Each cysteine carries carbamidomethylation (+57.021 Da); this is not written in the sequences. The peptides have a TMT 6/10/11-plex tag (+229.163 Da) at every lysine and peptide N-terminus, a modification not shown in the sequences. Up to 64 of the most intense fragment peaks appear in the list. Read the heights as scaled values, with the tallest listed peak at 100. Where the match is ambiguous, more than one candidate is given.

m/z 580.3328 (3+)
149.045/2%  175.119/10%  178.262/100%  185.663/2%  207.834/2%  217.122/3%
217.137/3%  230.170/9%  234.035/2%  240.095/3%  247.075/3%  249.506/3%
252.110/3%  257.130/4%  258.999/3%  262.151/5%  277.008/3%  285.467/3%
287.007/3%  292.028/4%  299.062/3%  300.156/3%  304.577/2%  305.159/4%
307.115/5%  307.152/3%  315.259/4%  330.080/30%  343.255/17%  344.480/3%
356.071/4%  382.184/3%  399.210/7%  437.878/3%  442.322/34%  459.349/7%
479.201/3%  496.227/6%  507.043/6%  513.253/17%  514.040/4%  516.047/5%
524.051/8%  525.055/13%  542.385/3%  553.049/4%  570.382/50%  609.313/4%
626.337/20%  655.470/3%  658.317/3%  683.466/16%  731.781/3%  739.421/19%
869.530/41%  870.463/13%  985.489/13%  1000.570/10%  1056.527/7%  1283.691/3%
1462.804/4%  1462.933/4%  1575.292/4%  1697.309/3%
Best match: LVQLADMLLNHSR (confident)
Modifications: only the fixed ones | Chemical formula: C73[13C]4H132N21[15N]O21S | Error: +0.2 ppm | Matched intensity: 55% | Backbone bonds with an ion: 12 of 12 | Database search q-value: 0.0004 | Observed mass: 1737.977 Da | Order taken from the database: none
Assignments: b_3 at 570.382, b_6 at 869.530, b_2 at 442.322, y_5 at 626.337, y_6 at 739.421, b_1 at 343.255, y_4 at 513.253, b_4 at 683.466, y_8 at 985.489, y_7 at 870.463, b_7 at 1000.570, y_1 at 175.119, tag ion at 230.170, y_3 at 399.210, y_9 at 1056.527, y_4-NH3 at 496.227, y_2 at 262.151, a_1 at 315.259, y_5-NH3 at 609.313, y_5-NH3²⁺ at 305.159, y_4²⁺ at 257.130, a_3 at 542.385, internal-DM at 247.075, y_3-NH3 at 382.184, a_4 at 655.470, internal-NH at 252.110, internal-LAD at 300.156

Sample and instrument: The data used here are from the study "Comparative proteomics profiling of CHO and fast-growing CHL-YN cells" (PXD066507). The analysed material came from Cricetulus griseus. Conditions of this sample: tmt channels: CHO-K1-IgG cells, CHL-YN-IgG cells, lung tissue (triplicates); fraction: 23. Protease: trypsin. Note that the data were acquired on Orbitrap Fusion Lumos with HCD fragmentation.